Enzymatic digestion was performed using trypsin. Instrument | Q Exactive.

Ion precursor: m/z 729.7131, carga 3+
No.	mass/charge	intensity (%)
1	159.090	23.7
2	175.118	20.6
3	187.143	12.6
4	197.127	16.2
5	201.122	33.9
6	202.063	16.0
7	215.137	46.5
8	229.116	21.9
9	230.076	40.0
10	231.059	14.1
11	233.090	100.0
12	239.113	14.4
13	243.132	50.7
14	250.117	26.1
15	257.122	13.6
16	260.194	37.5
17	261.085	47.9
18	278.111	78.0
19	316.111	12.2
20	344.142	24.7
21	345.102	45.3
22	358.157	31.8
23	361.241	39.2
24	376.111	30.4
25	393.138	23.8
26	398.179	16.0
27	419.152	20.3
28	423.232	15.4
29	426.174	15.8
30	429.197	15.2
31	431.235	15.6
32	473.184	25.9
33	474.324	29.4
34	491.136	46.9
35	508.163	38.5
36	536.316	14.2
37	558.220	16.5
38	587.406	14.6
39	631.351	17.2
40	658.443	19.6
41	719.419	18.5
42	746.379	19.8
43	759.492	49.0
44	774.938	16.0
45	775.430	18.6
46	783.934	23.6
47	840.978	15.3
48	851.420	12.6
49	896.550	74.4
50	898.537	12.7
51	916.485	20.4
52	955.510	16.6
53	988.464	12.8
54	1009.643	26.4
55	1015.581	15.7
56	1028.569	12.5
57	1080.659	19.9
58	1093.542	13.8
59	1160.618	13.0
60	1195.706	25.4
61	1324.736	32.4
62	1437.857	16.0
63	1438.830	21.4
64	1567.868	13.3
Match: YNDDIELEDAIHTAILTLK (99%)
Theoretical neutral mass: 2186.1107 Da
Intensity explained: 71%
Observed mass: 2186.117 Da
Peak identities:
- int(LT-CO), 187.14
- int(LT-H2O), 197.13
- int(DI-CO), 201.12
- int(LT), 215.14
- int(DI), 229.12
- int(ND), 230.08
- int(DD), 231.06
- int(HT), 239.11
- int(IE), 243.13
- a(2), 250.12
- y(2), 260.19
- b(2)-NH3, 261.09
- b(2), 278.11
- int(EDA), 316.11
- int(DDI), 344.14
- int(NDD), 345.10
- int(DIE), 358.16
- y(3), 361.24
- b(3)-NH3, 376.11
- b(3), 393.14
- int(AIHT), 423.23
- int(LEDA), 429.20
- int(DDIE), 473.18
- y(4), 474.32
- b(4)-NH3, 491.14
- b(4), 508.16
- y(5), 587.41
- y(6), 658.44
- y(13)++, 719.42
- y(7), 759.49
- y(14)-H2O++, 774.94
- y(14)-NH3++, 775.43
- y(14)++, 783.93
- y(8), 896.55
- y(17)++, 955.51
- y(9), 1009.64
- y(10), 1080.66
- y(11), 1195.71
- y(12), 1324.74